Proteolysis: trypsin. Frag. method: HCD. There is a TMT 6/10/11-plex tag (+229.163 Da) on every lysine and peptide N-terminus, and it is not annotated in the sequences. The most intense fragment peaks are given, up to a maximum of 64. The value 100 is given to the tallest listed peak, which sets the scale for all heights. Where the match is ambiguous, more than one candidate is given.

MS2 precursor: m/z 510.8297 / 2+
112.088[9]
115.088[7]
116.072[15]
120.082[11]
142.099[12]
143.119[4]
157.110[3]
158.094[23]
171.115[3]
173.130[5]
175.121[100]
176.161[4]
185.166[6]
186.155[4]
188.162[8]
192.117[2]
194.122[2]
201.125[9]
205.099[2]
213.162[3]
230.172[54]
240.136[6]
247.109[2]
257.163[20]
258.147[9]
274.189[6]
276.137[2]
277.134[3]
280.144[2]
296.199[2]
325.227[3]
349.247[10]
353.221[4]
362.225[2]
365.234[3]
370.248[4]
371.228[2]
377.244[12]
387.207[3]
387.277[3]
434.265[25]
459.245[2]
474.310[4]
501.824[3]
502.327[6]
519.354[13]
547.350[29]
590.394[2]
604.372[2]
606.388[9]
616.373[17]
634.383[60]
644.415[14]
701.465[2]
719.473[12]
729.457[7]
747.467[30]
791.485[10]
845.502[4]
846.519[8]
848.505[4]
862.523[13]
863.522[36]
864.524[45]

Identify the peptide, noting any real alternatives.
FGLSLVR (0.99)

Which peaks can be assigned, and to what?
* 175.121 = y1
* 274.189 = y2
* 387.277 = y3
* 474.310 = y4
* 644.415 = y6
* 377.244 = b1
* 434.265 = b2
* 547.350 = b3
* 634.383 = b4
* 747.467 = b5
* 157.110 = y1-H2O
* 158.094 = y1-NH3
* 257.163 = y2-NH3
* 370.248 = y3-NH3
* 616.373 = b4-H2O
* 729.457 = b5-H2O
* 349.247 = a1
* 519.354 = a3
* 606.388 = a4
* 719.473 = a5
* 501.824 = precursor-H2O²⁺
* 143.119 = int GL-CO
* 171.115 = int GL
* 173.130 = int LS-CO
* 185.166 = int LV-CO
* 201.125 = int LS
* 213.162 = int LV
* 240.136 = int GLS-H2O
* 258.147 = int GLS
* 112.088 = immonium R-NH3
* 120.082 = immonium F
* 230.172 = whole tag

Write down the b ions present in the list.
b1, b2, b3, b4 and b5.

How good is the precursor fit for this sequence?
Compared with the calculated m/z (510.8238), the error amounts to +11.5 ppm.